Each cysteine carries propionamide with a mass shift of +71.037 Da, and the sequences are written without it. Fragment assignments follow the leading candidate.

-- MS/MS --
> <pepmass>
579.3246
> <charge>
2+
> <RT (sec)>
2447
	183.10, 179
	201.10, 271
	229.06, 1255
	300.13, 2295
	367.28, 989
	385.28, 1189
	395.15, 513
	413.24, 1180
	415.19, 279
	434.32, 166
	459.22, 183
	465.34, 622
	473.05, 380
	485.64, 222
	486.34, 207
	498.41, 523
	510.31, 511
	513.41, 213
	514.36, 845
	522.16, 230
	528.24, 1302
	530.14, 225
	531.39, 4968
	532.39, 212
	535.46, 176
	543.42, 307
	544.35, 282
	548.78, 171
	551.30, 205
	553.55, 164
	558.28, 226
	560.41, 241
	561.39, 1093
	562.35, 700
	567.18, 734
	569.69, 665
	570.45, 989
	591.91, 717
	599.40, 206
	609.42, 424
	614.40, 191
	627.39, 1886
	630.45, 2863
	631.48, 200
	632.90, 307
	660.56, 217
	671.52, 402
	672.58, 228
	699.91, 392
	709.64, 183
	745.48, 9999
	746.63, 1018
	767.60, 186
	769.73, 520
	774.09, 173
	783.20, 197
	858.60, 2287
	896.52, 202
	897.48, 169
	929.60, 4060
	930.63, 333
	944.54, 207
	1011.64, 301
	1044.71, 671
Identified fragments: 201.10 [a2]; 229.06 [b2]; 300.13 [b3]; 385.28 [a4]; 413.24 [b4]; 434.32 [y4]; 465.34 [y9^2]; 510.31 [b5-H2O]; 513.41 [y5-H2O]; 514.36 [y5-NH3]; 528.24 [b5]; 531.39 [y5]; 532.39 [y5 isotope]; 570.45 [parent-H2O^2]; 599.40 [a6]; 609.42 [b6-H2O]; 627.39 [b6]; 630.45 [y6]; 631.48 [y6 isotope]; 745.48 [y7]; 746.63 [y7 isotope]; 858.60 [y8]; 929.60 [y9]; 930.63 [y9 isotope]; 1011.64 [b10]; 1044.71 [y10]
Putative peptide: IDALDVPSTVK (0.99)
Modified residues: none
Calculated mass: 1156.6340 Da
Precursor error: +0.6 ppm
Bonds covered: 8 of 10
Order taken from the database: S8-V10

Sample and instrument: Sample details: run type: fraction series; organism: Methanosaeta and Candidatus Velamenicoccus archaeovorus (enrichment culture); material: cells; medium: methanogenic medium with limonene as carbon source; extract: 10 000 S pellet (10kS cells); fraction: gel slice 02. Enzyme used for proteolysis: trypsin. Setup: LTQ Orbitrap Velos, CID. Fragment masses are of low resolution, good to about 0.5 m/z.